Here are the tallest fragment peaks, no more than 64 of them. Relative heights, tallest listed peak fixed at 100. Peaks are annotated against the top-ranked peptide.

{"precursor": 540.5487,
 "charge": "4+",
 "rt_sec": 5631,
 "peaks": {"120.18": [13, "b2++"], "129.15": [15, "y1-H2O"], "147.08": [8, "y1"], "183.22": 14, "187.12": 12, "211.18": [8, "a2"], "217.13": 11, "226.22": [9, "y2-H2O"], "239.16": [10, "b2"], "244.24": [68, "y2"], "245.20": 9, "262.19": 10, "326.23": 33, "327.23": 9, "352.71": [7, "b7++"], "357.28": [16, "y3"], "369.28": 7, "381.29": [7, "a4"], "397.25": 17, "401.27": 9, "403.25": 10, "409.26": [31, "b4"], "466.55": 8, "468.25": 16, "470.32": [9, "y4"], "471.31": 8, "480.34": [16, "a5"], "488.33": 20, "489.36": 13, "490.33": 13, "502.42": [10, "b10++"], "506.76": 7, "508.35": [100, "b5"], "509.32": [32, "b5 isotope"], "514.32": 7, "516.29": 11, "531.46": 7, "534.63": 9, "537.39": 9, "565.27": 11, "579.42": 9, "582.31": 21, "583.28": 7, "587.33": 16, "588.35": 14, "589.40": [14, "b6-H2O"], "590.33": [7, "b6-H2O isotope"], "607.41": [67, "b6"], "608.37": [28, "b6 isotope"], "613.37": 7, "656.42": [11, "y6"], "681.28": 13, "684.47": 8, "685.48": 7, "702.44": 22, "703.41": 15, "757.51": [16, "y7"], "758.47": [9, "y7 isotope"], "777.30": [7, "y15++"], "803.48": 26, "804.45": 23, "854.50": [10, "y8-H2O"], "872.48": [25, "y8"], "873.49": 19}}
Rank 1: HTGLVVPLDAANVDTDAIIPK (secure, 99%)
Precursor error: +1.1 ppm | Cleavages seen: 13 of 20

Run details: The proteins underwent trypsin digestion. Run on Orbitrap Fusion, fragmented with HCD. Expect fragment mass errors of up to 0.5 m/z.